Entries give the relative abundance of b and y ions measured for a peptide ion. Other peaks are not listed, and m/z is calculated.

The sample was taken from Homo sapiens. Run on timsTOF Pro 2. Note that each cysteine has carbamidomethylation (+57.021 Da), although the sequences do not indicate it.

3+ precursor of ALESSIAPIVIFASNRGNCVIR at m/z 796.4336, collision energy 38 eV
314.171 414 b3
401.203 285 b4
573.793 150 y10++
601.319 228 b6
672.356 71 b7
703.870 171 y12++
753.404 71 y13++
858.472 350 y15++
893.991 999 y16++
950.533 357 y17++
994.049 278 y18++
1037.565 335 y19++
1102.086 300 y20++

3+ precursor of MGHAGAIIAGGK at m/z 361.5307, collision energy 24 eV
204.134 477 y2
261.156 250 y3
326.128 227 b3
332.193 976 y4
397.165 613 b4
445.277 704 y5
454.187 999 b5
525.224 772 b6

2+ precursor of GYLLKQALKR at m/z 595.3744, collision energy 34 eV
221.092 541 b2
334.176 888 b3
416.298 333 y3
447.260 139 b4
487.335 402 y4
615.394 597 y5
703.414 139 b6
743.489 999 y6
856.573 527 y7
969.657 361 y8

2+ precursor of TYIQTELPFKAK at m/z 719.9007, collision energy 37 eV
265.118 999 b2
346.245 253 y3
378.202 340 b3
493.313 152 y4
506.261 297 b4
590.366 898 y5
607.309 80 b5
703.450 680 y6
832.493 80 y7
933.540 680 y8
1061.599 80 y9
1174.683 253 y10

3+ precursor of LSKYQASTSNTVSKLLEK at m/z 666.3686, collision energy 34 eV
201.123 770 b2
359.229 688 y6++
492.282 770 b4
502.324 149 y4
620.340 149 b5
630.419 310 y5
653.864 999 y12++
691.377 472 b6
717.451 851 y6
748.391 945 b14++
804.933 675 b15++
816.519 135 y7
917.567 756 y8
942.507 823 y17++
1031.609 378 y9
1080.532 135 b10
1280.648 513 b12